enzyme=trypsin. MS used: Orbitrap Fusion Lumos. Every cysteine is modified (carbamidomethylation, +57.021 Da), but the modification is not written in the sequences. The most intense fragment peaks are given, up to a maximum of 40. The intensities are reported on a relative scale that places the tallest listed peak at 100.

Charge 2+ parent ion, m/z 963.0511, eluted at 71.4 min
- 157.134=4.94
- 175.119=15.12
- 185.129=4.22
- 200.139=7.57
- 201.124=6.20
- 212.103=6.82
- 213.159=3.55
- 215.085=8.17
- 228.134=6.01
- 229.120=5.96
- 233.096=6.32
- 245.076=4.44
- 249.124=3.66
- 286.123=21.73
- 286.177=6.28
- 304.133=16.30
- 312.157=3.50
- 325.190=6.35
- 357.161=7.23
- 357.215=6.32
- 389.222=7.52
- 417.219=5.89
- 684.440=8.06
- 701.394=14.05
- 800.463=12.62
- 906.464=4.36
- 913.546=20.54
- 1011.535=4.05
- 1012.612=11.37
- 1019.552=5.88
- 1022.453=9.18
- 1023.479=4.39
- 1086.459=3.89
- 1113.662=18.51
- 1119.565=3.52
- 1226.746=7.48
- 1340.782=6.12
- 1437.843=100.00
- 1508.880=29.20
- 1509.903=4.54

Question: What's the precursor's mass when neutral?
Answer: A neutral mass of 1924.088 Da follows from (m/z − 1.00728) × 2.

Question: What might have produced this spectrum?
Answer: MTAIAPNLTVLVGELVGAR
Reliability: 99%

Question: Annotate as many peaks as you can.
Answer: 175.119 -> y1 +R | 701.394 -> y7 | 800.463 -> y8 +V | 913.546 -> y9 +L | 1012.612 -> y10 +V | 1113.662 -> y11 +T | 1226.746 -> y12 +L | 1340.782 -> y13 +N | 1437.843 -> y14 +P | 1508.880 -> y15 +A | 233.096 -> b2 +MT | 304.133 -> b3 +A | 417.219 -> b4 +I | 215.085 -> b2-H2O | 286.123 -> b3-H2O | 389.222 -> a4 | 157.134 -> internal AI-CO | 185.129 -> internal AI | 200.139 -> internal NL-CO | 201.124 -> internal TV | 212.103 -> internal PN | 213.159 -> internal VL | 228.134 -> internal NL | 286.177 -> internal TAI | 325.190 -> internal PNL | 357.215 -> internal TAIA

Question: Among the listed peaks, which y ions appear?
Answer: y1, y7, y8, y9, y10, y11, y12, y13, y14 and y15.

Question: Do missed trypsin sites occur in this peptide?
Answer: None.

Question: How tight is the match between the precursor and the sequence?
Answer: The theoretical m/z is 963.0481, which gives an error of +3.2 ppm.

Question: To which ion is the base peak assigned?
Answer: That peak, m/z 1437.843, is y14: the last 14 residues (PNLTVLVGELVGAR), charge 1+.